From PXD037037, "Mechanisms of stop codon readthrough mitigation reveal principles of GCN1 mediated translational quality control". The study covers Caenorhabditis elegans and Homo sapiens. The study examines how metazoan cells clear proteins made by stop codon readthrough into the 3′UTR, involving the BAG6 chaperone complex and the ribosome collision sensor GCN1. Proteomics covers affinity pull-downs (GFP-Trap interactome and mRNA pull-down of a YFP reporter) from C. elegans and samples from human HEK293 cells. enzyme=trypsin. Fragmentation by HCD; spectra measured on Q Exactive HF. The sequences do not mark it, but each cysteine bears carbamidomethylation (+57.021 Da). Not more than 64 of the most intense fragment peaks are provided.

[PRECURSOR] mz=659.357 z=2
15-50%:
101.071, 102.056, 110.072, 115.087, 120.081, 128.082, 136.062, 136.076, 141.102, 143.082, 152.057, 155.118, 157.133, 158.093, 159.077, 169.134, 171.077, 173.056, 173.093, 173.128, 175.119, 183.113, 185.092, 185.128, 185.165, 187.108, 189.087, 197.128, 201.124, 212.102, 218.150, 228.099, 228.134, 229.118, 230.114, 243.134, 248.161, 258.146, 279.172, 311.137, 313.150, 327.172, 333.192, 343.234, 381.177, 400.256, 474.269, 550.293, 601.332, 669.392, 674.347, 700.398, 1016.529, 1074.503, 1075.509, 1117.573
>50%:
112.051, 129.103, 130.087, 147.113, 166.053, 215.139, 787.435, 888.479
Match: LSTGATSVNSGPVK (99%)
Mods: none; Chemical formula: C55H96N16O21; Explained intensity: 34%; Bond coverage: 9 of 13; Protein match: Transcription factor dpl-1 (dpl-1, Q22703); Residues: 447-460; Protein's organism: Caenorhabditis elegans; Observed mass: 1316.699 Da
Fragment matches: y1-H2O 129.103; y1-NH3 130.087; y1 147.113; a2 173.128; b2-H2O 183.113; b2 201.124; int(TGA-H2O) 212.102; int(TGA) 230.114; y3 343.234; y4 400.256; y12-H2O++ 550.293; y6 601.332; y7 700.398; y8 787.435; y9 888.479; y11 1016.529